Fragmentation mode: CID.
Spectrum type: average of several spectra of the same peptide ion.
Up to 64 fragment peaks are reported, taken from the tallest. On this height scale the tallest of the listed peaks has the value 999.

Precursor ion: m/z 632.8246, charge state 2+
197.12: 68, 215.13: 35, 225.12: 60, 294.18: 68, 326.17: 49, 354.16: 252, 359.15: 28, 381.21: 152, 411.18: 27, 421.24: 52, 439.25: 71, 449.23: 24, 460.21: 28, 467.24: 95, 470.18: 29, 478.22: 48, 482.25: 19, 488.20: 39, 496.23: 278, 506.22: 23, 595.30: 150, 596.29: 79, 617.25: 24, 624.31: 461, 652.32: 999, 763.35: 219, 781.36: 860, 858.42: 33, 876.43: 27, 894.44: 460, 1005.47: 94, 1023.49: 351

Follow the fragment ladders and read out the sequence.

The precursor is at m/z 632.8246, its charge is 2+, and its neutral mass is 1263.635 Da.

y series, read from the C-terminus, starting from water plus a proton (19.018):
y2 294.18: +275.16 = a gap consistent with F + K
y3 381.21: +87.03 = S
y4 496.23: +115.02 = D
y5 595.30: +99.07 = V
y6 652.32: +57.02 = G
y7 781.36: +129.04 = E
y8 894.44: +113.08 = L/I
y9 1023.49: +129.05 = E
The last y ion falls 241.15 short of MH+, which corresponds to a gap consistent with L/I + Q

That gives <gap 241.15>ELEGVDS<gap 275.16>; these steps do not settle the rest. Read L as L or I.

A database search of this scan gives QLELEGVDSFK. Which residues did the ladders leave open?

Gap 241.15 -> QL (241.143)
Gap 275.16 -> FK (275.163)
Total: 1263.635 Da calculated, 1263.635 Da from the precursor.

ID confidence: 99%
What each peak is: 652.32 y6, 781.36 y7, 894.44 y8, 1023.49 y9, 496.23 y4, 354.16 b3-NH3, 763.35 y7-H2O, 381.21 y3, 595.30 y5, 467.24 b4-NH3, 1005.47 y9-H2O, 596.29 y5 M+1, 294.18 y2, 225.12 b2-NH3, 478.22 y4-H2O, 359.15 int. GVDS, 876.43 y8-H2O